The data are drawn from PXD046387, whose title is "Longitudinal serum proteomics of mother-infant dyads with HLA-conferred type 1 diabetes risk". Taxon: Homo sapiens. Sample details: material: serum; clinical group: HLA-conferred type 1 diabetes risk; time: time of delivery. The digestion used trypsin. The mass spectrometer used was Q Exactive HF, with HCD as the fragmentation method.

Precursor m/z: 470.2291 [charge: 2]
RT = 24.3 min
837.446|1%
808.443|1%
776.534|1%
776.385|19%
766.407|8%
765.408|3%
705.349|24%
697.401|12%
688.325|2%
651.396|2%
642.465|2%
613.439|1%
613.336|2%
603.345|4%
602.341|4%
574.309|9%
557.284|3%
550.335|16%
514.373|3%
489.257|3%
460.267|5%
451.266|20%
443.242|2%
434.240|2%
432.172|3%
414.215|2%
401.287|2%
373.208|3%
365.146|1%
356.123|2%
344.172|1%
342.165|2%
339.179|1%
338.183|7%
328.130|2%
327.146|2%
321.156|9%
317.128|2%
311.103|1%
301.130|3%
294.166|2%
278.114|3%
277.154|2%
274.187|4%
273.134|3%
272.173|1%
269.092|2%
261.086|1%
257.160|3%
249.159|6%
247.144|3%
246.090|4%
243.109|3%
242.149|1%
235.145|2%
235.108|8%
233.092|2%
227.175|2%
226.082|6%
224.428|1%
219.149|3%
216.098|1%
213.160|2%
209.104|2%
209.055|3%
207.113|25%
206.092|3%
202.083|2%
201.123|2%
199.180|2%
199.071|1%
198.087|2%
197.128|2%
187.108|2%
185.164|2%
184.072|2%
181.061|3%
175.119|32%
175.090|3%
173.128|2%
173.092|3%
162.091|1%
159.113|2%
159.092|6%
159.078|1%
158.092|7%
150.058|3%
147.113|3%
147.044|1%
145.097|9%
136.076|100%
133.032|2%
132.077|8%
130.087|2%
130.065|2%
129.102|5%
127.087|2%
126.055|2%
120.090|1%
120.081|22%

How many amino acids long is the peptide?
It contains 7 residues.

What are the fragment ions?
immonium Y at 136.076, y1-NH3 at 158.092, immonium W at 159.092, y1 at 175.119, a2 at 207.113, b2 at 235.108, int(MN) at 246.090, y2-NH3 at 257.160, int(NW-CO) at 273.134, y2 at 274.187, int(NW) at 301.130, int(AMN) at 317.128, int(MNW) at 432.172, y3-NH3 at 443.242, y3 at 460.267, y4-NH3 at 557.284, y4 at 574.309, y5-NH3 at 688.325, y5 at 705.349, y6 at 776.385

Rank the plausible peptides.
YAMNWVR
How sure: near certain, 99%